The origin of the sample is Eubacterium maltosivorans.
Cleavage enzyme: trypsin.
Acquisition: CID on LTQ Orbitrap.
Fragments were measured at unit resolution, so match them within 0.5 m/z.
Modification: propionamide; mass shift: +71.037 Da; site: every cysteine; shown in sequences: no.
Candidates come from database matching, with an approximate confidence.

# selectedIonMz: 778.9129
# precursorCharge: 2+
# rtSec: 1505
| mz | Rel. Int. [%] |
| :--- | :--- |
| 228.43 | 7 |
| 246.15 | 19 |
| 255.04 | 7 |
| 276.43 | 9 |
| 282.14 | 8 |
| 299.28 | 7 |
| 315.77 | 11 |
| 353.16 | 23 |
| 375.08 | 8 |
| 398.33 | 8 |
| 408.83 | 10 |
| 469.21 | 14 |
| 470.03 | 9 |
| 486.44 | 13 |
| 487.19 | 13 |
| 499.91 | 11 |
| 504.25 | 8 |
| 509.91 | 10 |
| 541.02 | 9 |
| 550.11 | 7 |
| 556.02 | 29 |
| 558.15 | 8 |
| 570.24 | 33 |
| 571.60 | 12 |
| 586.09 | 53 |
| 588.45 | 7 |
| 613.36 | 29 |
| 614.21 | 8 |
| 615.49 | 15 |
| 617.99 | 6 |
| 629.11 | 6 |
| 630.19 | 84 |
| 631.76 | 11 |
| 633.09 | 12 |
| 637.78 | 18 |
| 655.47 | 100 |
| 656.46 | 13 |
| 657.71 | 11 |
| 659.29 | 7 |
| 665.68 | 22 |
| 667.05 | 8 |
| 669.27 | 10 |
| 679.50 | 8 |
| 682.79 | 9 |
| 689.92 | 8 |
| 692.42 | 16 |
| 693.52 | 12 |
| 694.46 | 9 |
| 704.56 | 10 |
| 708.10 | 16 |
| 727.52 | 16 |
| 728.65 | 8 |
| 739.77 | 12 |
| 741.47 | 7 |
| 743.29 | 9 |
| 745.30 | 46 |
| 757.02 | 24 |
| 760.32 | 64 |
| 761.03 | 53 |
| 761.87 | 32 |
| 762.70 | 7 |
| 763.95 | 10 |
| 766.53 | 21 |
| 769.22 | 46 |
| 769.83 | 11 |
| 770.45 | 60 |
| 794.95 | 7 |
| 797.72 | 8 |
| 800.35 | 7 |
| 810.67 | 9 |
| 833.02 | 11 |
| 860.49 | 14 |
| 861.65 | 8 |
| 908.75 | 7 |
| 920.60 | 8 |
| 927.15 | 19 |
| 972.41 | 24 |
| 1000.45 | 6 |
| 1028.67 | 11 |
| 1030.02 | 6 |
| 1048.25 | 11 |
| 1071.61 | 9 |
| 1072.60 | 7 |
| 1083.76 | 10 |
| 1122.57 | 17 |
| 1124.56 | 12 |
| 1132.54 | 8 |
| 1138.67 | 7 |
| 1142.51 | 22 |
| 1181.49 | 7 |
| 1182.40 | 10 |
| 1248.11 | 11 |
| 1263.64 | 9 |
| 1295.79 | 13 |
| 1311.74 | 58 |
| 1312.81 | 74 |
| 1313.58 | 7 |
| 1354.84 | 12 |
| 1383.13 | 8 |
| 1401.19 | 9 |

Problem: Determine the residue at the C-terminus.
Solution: The residue is arginine (R).

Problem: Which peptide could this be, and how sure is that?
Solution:
* VQAVAVEDDRVEAR | 90%

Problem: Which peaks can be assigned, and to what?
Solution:
630.19	y5
1311.74	b12
745.30	y6
1142.51	y10-17
246.15	y2
469.21	b5
860.49	y7
769.83	prec-18(2+)
1182.40	b11
282.14	b3-17
375.08	y3
861.65	y7 M+1
398.33	b4
299.28	b3
550.11	b6-18

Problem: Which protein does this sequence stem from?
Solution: NimC/NimA family protein (CPZ25_004665, A0A2A5TGD0), residues 72 to 85.

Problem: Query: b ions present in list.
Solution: b3, b4, b5, b11 and b12.

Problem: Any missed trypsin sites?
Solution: The enzyme failed to cut after R10, giving a count of 1.